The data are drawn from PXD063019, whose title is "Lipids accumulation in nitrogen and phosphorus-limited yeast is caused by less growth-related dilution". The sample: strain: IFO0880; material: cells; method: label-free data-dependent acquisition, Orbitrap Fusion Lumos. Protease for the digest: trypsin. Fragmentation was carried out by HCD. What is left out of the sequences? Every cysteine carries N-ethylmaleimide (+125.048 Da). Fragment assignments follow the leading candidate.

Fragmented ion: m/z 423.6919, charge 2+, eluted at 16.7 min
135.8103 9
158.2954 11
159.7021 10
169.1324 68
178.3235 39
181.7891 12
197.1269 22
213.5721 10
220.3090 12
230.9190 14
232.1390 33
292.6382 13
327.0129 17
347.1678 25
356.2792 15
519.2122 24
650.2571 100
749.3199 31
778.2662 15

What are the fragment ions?
y2 +GR 232.1390, y3 +D 347.1678, y5 +GD 519.2122, y6 +M 650.2571, y7 +V 749.3199, b2 +PV 197.1269, a2 169.1324

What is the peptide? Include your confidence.
* PVMGDDGR, probability 99%